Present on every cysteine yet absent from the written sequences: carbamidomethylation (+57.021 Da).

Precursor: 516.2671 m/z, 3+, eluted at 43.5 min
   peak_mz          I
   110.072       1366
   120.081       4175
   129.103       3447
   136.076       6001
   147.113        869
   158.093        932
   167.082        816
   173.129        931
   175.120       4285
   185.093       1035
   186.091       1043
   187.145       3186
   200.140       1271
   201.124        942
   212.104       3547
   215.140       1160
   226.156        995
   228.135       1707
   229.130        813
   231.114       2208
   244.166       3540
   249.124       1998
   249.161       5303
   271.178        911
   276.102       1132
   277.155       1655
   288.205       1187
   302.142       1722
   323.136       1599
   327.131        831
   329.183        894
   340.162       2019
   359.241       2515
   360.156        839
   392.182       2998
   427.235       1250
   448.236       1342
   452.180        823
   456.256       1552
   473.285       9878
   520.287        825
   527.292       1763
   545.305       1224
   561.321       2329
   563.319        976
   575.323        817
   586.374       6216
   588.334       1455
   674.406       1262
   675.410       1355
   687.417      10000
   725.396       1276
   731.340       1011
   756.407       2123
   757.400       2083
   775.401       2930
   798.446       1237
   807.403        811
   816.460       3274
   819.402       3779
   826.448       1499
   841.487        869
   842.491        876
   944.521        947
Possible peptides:
  LYDPNQETLNALR | 99%
Formula: C67H107N19O23
Calculated mass: 1545.7787 Da
Precursor mass error: +0.5 ppm
Backbone bonds with an ion: 10 of 12
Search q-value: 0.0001
Measured neutral mass: 1545.779 Da
Residues whose order the peaks leave open: L1-Y2, P4-N5
Identified fragments:
136.076 → Y immonium
158.093 → y1-NH3
175.120 → y1
187.145 → internal TL-CO
200.140 → internal LN-CO
212.104 → internal PN
215.140 → internal TL
228.135 → internal LN
249.161 → a2
271.178 → y2-NH3
277.155 → b2
288.205 → y2
327.131 → internal DPN
329.183 → internal TLN
340.162 → internal PNQ
359.241 → y3
392.182 → b3
456.256 → y4-NH3
473.285 → y4
586.374 → y5
687.417 → y6
731.340 → b6
798.446 → y7-H2O
816.460 → y7
944.521 → y8

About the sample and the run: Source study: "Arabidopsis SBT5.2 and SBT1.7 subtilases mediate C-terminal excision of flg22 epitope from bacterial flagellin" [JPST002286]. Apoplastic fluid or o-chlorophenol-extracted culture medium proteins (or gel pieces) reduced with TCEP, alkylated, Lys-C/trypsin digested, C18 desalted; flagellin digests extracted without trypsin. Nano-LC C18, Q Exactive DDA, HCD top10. Sample details: organism: Arabidopsis thaliana; strain: Columbia; material: submerged culture medium; genotype: wild type; medium: B5 liquid medium with 1% sucrose; extract: Lys-C/trypsin digest. The sample was digested using trypsin. Setup: Q Exactive, HCD.